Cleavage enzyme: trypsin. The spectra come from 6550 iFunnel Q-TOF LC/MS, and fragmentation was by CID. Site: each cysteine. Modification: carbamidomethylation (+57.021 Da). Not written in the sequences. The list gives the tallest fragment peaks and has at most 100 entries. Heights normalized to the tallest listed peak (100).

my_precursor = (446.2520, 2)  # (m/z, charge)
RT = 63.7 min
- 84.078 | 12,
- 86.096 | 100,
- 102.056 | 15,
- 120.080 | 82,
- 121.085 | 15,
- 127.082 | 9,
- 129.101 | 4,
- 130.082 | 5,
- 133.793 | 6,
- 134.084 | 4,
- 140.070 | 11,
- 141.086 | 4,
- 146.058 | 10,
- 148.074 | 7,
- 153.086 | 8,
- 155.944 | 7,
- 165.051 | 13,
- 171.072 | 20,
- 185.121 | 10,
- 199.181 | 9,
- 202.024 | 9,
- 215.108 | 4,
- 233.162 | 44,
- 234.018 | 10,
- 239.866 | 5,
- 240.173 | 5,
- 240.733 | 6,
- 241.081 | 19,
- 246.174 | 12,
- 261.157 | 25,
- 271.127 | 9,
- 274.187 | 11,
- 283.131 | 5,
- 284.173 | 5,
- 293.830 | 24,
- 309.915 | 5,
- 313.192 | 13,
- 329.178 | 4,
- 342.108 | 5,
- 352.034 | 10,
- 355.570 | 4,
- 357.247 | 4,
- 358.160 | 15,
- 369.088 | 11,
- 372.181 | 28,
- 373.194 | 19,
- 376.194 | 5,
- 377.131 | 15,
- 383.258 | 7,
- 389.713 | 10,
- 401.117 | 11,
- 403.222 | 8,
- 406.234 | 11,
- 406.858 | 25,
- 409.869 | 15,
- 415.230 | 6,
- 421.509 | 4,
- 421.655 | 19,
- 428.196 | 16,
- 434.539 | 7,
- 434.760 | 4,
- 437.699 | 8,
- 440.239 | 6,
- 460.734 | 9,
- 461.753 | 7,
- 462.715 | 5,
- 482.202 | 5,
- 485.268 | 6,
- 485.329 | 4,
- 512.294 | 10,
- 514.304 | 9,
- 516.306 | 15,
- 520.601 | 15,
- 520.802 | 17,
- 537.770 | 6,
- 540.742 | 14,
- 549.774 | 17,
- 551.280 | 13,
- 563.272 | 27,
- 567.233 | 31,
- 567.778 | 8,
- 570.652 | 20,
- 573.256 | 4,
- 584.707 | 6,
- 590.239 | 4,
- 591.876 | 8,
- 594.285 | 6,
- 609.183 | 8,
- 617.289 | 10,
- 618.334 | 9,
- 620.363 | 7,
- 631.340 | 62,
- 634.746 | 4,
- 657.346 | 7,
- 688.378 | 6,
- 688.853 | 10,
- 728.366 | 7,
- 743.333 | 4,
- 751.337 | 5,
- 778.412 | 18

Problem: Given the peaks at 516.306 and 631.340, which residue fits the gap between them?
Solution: The gap equals 115.034 and corresponds to aspartate (D), which has a residue mass of 115.027.

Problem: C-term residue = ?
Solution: Arginine (R)

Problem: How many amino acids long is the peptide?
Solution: Number of residues: 7.

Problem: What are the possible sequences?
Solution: LFDLEVR
Est. probability: 0.85
Competing matches: something unlisted (confidence 0.15)

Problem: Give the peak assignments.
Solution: 86.096 = imm L/I, 102.056 = imm E, 120.080 = imm F, 121.085 = imm F isotope, 233.162 = a2, 261.157 = b2, 274.187 = y2, 358.160 = internal DLE, 376.194 = b3, 389.713 = y6²⁺, 403.222 = y3, 516.306 = y4, 631.340 = y5, 778.412 = y6

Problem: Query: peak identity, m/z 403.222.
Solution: The peak at m/z 403.222 is the ion y3, which here means the last 3 residues (EVR), charge 1+.